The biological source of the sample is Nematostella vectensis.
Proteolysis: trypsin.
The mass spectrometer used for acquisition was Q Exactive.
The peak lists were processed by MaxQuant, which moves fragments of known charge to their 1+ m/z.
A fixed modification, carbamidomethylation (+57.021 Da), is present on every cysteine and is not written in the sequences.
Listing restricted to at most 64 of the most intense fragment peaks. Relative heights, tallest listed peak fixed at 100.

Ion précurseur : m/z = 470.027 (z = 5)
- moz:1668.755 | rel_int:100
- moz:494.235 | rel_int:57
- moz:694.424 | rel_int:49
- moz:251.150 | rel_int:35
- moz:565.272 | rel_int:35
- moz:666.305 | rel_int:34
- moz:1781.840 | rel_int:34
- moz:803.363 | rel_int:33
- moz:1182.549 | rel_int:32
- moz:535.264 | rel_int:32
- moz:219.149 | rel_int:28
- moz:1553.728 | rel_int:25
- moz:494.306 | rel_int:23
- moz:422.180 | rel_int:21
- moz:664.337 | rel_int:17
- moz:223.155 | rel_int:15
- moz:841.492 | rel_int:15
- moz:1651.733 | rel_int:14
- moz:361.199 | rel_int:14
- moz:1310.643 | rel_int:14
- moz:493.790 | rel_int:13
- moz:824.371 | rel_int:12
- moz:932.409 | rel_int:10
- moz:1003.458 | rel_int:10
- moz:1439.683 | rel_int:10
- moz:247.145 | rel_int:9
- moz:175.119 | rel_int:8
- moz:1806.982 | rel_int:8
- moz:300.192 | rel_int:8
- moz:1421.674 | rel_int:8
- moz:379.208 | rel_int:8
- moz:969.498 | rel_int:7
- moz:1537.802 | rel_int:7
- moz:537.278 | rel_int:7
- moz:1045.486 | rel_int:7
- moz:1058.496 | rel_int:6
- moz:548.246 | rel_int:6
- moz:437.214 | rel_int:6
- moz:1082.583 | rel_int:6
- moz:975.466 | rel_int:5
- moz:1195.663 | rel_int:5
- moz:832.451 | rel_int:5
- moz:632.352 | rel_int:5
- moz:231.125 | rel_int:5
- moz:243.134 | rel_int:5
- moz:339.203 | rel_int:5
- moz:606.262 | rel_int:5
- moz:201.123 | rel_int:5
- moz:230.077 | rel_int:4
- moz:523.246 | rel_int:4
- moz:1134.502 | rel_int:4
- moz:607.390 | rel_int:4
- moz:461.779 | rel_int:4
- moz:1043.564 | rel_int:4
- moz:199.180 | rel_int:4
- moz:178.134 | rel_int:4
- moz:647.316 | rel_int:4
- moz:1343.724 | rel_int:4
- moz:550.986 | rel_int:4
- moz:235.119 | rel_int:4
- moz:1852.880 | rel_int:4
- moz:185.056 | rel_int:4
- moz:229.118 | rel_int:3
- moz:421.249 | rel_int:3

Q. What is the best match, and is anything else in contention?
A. HLQDAIDNEKHLEHMLSCR
Conf.: very high

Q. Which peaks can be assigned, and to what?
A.
1668.76,y13
494.24,b4
251.15,b2
565.27,b5
666.31,y5
1781.84,y14
803.36,y6
1182.55,y9
535.26,y4
1553.73,y12
422.18,y3
223.16,a2
1651.73,y13-NH3
361.20,b3-H2O
1310.64,y10
932.41,y7
1439.68,y11
175.12,y1
1421.67,y11-H2O
379.21,b3
537.28,a5
1045.49,y8
548.25,b5-NH3
243.13,internal LE
201.12,internal LS
230.08,internal DN
523.25,y8^2
647.32,y10-NH3^2
1852.88,y15
229.12,internal ID

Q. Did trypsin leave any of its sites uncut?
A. The peptide has 1, after K10.